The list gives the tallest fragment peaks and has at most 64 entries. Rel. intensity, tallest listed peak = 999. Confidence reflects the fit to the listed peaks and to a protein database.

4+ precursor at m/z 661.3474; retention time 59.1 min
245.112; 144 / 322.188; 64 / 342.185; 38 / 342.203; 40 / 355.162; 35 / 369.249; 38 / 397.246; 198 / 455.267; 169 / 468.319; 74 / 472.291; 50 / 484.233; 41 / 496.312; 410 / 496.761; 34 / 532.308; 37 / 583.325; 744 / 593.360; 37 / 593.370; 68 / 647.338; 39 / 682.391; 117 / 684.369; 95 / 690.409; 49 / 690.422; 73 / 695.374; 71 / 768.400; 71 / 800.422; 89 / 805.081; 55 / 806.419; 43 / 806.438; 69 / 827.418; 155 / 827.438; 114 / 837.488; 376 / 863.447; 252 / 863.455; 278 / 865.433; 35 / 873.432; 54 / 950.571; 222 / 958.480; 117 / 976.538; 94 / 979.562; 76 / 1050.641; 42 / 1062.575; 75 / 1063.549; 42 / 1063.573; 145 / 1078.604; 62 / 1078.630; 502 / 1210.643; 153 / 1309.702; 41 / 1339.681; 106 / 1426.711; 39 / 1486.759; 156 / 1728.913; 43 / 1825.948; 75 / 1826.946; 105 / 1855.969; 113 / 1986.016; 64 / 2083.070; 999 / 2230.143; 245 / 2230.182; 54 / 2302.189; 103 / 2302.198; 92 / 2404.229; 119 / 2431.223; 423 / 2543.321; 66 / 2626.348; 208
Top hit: VIEAFPEKELFEFSIGGMRPFAK
Assignment confidence: confident
Molecular formula: C125H188N28O33S
Precursor neutral mass: 2641.360 Da
Identified fragments:
806.438 y7
863.455 y8
976.538 y9
1063.573 y10
1210.643 y11
1339.681 y12
1486.759 y13
800.422 y14(2+)
1986.016 y17
2083.070 y18
2230.143 y19
2543.321 y22
342.203 b3
768.400 b7-H2O

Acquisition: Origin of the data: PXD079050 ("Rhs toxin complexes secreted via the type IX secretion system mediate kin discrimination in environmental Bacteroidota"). Sample from Chryseobacterium nematophagum. Conditions of this sample: material: culture supernatant (secreted proteins); time: overnight culture; extract: TCA precipitation. Enzyme: trypsin. Note that the instrument was timsTOF HT.